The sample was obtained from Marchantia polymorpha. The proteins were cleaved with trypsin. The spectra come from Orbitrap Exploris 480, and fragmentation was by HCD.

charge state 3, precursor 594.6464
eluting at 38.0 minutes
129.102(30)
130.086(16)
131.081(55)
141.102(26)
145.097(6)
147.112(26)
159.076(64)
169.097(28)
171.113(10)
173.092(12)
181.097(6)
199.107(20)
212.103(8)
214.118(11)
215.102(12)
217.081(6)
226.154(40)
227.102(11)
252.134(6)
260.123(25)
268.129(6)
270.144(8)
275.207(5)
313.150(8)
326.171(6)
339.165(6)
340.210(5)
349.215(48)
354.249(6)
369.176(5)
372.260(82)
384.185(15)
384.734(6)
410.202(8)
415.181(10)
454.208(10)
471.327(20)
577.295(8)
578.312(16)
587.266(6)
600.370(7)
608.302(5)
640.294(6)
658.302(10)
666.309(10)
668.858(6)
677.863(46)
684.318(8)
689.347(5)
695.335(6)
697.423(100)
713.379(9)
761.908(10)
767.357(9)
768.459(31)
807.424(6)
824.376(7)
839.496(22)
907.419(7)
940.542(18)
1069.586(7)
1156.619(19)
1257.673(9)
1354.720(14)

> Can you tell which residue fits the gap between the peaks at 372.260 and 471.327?
Observed 99.067, residue mass 99.068, matched to valine (V).

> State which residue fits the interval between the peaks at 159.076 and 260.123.
The two peaks differ by 101.047; this matches threonine (T), residue mass 101.048.

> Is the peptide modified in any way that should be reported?
Nope.

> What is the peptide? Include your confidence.
SATPAPTSETAAPEVPKK, probability 99%

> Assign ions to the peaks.
y1-H2O (129.102); y1-NH3 (130.086); a2 (131.081); int(PA-CO) (141.102); int(AT-CO) (145.097); y1 (147.112); b2 (159.076); int(PA) (169.097); int(TP-CO) (171.113); int(AT) (173.092); int(TP-H2O) (181.097); int(TP) (199.107); int(SE) (217.081); int(PK) (226.154); int(PE) (227.102); int(ATP-H2O) (252.134); b3 (260.123); int(ATP) (270.144); y2 (275.207); int(PEV) (326.171); b4-H2O (339.165); y6-H2O++ (340.210); y6++ (349.215); y3-H2O (354.249); int(AAPE) (369.176); y3 (372.260); y7++ (384.734); b5-H2O (410.202); int(PTSE) (415.181); y4 (471.327); int(PTSETA) (587.266); y5 (600.370); b7-H2O (608.302); y13-H2O++ (668.858); y13++ (677.863); b8-H2O (695.335); y6 (697.423); y14++ (713.379); y15++ (761.908); y7 (768.459); b9-H2O (824.376); y8 (839.496); y9 (940.542); y10 (1069.586); y11 (1156.619); y12 (1257.673); y13 (1354.720)

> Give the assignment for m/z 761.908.
The annotation at m/z 761.908 is y15++, which stands for the last 15 residues (PAPTSETAAPEVPKK), charge 2+.

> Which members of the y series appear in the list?
y1, y2, y3, y4, y5, y6, y7, y8, y9, y10, y11, y12, y13, y14 and y15.

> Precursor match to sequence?
Theory gives m/z 594.6475; the error is then -1.9 ppm.